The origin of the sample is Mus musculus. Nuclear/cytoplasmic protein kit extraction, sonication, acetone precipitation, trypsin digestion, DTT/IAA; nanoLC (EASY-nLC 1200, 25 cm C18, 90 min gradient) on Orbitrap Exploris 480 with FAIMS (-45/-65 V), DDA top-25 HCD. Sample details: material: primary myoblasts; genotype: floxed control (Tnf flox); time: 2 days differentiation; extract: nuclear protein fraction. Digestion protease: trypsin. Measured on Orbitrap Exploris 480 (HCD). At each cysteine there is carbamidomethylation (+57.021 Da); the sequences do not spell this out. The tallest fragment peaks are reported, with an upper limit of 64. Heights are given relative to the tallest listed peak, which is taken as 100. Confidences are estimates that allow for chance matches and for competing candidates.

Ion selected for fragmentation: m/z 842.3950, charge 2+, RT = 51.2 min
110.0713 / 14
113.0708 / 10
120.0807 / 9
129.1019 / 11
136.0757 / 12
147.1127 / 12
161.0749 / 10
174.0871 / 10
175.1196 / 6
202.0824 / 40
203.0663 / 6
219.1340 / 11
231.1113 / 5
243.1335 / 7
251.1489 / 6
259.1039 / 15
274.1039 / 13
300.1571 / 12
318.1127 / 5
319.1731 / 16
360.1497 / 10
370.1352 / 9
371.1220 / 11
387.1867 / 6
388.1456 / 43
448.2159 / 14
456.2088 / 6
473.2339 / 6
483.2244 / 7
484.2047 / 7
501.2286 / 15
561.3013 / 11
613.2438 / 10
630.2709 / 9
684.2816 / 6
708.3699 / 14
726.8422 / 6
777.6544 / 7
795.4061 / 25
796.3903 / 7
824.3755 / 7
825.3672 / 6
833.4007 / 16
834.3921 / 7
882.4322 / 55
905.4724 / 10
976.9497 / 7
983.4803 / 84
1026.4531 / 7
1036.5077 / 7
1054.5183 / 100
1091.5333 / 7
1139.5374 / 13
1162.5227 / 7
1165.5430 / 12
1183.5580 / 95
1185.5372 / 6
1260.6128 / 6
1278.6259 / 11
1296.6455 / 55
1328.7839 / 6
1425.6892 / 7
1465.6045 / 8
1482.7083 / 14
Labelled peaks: y1 (175.12), y3 (319.17), y4 (448.22), y5 (561.30), y6 (708.37), y7 (795.41), y8 (882.43), y9 (983.48), y10 (1054.52), y11 (1183.56), y12 (1296.65), y13 (1425.69), y14 (1482.71), b2 (202.08), b3 (259.10), b4 (388.15), b5 (501.23), b6 (630.27), y10-H2O (1036.51), y11-H2O (1165.54), y12-H2O (1278.63), b4-H2O (370.14), b4-NH3 (371.12), b5-H2O (483.22), b5-NH3 (484.20), b6-NH3 (613.24), b7-NH3 (684.28), a2 (174.09), a3 (231.11), a4 (360.15), a5 (473.23), int(EL) (243.13), int(SGE) (274.10), int(GEL) (300.16), int(SGEL) (387.19), Imm-F (120.08)
Plausible peptides:
1. NSGELEATSSFLESGR [secure, 99%]
Mods: none | Chemical formula: C69H110N20O29 | Explained intensity: 77% | Backbone bonds with an ion: 13 of 15 | Measured neutral mass: 1682.775 Da | Residues whose order the peaks leave open: N1-S2, S14-G15